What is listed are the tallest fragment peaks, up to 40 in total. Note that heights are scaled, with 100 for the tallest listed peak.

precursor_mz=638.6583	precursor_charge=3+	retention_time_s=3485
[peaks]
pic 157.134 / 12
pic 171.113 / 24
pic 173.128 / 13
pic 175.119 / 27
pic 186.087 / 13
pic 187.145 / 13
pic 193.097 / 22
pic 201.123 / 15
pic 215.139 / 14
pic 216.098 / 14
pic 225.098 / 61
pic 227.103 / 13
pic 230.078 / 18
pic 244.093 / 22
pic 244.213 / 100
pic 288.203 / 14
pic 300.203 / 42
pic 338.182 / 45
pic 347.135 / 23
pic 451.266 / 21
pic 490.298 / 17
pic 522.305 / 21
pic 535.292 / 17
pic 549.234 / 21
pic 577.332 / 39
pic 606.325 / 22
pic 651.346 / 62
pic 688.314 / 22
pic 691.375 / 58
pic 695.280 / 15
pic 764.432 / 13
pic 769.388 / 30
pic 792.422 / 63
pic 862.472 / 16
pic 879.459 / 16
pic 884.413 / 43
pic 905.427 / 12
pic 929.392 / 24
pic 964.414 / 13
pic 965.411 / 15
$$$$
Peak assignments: 175.119: y1+ +R, 490.298: y4+ +TLT, 577.332: y5+ +S, 691.375: y6+ +N, 792.422: y7+ +T, 225.098: b2+ +SH, 338.182: b3+ +I, 451.266: b4+ +L, 522.305: b5+ +A, 651.346: b6+ +E, 764.432: b7+ +I, 879.459: b8+ +D, 688.314: y12-NH3++, 187.145: TL-CO internal, 215.139: TL internal, 216.098: TN internal, 230.078: DN internal, 244.093: NE internal
Call: SHILAEIDNETNSTLTR, 99%
Modifications: none
Formula: C79H132N24O31
Theoretical neutral mass: 1912.9490 Da
Precursor mass error: +2.1 ppm
Share of listed intensity explained: 51%
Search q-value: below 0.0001
Order not shown by the fragments: S1-H2, N9-E10, T14-T16

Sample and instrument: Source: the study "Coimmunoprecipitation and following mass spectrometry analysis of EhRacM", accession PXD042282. organism=Entamoeba histolytica HM-1:IMSS. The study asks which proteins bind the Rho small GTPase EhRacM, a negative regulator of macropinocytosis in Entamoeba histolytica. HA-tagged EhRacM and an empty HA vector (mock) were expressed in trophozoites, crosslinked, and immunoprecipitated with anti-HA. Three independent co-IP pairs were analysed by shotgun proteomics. Conditions of this sample: strain: HM-1:IMSS; material: trophozoites; genotype: HA-EhRacM overexpression; treatment: DSP crosslinking; medium: BIS medium; extract: anti-HA co-immunoprecipitation eluate. Digestion was done with trypsin. The data come from Orbitrap Fusion Lumos.